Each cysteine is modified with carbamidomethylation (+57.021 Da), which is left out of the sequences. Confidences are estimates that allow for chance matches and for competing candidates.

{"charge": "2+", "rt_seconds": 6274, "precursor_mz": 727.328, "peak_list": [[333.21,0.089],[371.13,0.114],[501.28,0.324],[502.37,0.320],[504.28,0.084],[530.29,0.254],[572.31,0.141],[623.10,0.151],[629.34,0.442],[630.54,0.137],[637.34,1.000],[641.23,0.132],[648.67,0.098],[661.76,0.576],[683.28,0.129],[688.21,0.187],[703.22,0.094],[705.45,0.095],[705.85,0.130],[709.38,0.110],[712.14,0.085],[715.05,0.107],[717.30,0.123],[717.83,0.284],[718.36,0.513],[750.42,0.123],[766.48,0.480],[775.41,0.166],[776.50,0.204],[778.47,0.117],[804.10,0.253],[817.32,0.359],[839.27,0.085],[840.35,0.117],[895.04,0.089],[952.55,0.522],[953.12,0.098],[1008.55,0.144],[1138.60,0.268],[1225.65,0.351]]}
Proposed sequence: MPSGEWEPFAFR
P(correct): 99%
Competing matches: none close
Mods: none; Calculated monoisotopic mass: 1452.6496 Da; Bonds covered: 6 of 11; From protein: Calmodulin (AB1Y20_022751, A0AB34JJV4); Protein positions: 1154-1165; Species: Prymnesium parvum; Measured neutral mass: 1452.641 Da
Assigned peaks: 637.34: y5 | 766.48: y6 | 952.55: y7 | 1138.60: y9 | 1225.65: y10 | 661.76: y11^2 | 688.21: b6 | 817.32: b7 | 718.36: parent-H2O^2

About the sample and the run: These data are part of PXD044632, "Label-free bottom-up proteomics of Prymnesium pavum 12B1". The material is from Prymnesium parvum. Conditions of this sample: strain: 12B1; material: lyophilized cell pellet; extract: tryptic peptides (urea/SDS lysate). Digest: trypsin. Fragmentation: CID; instrument: Orbitrap Fusion. Fragment tolerance: 0.5 m/z.